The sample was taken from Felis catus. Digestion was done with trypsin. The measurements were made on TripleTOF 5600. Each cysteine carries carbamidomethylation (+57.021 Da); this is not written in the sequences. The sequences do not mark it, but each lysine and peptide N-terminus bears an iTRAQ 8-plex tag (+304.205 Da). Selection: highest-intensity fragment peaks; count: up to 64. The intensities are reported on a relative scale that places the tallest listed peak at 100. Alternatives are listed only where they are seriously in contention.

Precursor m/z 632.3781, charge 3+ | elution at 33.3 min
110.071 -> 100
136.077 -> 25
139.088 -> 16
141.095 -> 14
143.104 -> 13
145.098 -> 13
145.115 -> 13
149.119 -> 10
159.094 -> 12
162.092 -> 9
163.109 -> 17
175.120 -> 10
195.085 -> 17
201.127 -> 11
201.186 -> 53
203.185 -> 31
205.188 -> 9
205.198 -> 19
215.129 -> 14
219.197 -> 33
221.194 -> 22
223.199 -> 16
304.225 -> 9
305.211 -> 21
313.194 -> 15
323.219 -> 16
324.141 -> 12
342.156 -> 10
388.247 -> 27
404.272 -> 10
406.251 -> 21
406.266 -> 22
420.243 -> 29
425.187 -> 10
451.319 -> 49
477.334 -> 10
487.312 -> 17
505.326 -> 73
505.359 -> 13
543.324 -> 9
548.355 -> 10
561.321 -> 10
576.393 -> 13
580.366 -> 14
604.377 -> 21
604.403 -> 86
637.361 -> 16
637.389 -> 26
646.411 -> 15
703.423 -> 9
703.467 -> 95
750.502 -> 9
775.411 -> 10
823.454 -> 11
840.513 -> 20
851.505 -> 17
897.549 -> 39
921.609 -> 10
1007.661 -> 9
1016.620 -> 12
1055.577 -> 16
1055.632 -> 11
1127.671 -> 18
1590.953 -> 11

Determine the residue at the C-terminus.
The residue is lysine (K).

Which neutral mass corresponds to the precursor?
1894.112 Da, calculated as (m/z − 1.00728) × 3.

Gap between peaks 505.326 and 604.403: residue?
The peaks are 99.077 apart, matching valine (V) with residue mass 99.068.

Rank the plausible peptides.
- TVVVHGFTLGEK - firm

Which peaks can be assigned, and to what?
{"imm. H": 110.071, "HGF internal": 342.156, "b1": 406.266, "y1": 451.319, "a2": 477.334, "b2-H2O": 487.312, "b2": 505.326, "a3": 576.393, "y2": 580.366, "b3": 604.403, "y9-H2O++": 637.361, "y3": 637.389, "b4": 703.467, "b5": 840.513, "y5": 851.505, "b6": 897.549, "b8-H2O": 1127.671}

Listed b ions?
b1, b2, b3, b4, b5 and b6.